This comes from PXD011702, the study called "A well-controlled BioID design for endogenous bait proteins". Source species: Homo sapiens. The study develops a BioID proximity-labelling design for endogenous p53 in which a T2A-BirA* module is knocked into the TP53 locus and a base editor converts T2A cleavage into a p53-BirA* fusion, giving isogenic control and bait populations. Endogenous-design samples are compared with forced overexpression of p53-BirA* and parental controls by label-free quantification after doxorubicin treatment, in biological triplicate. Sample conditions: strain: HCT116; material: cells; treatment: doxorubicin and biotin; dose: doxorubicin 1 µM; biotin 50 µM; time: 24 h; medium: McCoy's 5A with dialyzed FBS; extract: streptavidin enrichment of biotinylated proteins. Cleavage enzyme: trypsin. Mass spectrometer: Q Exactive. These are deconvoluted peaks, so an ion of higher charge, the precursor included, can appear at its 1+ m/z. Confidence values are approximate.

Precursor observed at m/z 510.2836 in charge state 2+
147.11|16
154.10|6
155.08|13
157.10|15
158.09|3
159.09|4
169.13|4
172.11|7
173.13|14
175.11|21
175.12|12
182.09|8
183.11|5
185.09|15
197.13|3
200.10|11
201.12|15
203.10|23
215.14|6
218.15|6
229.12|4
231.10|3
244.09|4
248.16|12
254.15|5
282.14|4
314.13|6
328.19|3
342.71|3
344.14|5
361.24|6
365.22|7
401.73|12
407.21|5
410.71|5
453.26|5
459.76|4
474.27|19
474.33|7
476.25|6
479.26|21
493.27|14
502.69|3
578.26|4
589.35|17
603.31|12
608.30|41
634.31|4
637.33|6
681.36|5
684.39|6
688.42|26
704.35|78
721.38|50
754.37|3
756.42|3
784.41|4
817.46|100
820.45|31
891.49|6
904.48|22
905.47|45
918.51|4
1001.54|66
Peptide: TTEVDLLTK 0.99
Modifications: none | Formula: C44H78N10O17 | Monoisotopic mass: 1018.5546 Da | Mass error: -2.0 ppm | Explained intensity: 29% | Cleavages seen: 8 of 8 | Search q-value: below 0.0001 | Observed mass: 1018.553 Da
Explained peaks:
mz,ion
147.11,y(1)
175.11,a(2)
185.09,b(2)-H2O
203.10,b(2)
248.16,y(2)
314.13,b(3)-H2O
328.19,int VDL
344.14,int EVD
361.24,y(3)
459.76,y(8)^2
474.33,y(4)
589.35,y(5)
688.42,y(6)
817.46,y(7)
918.51,y(8)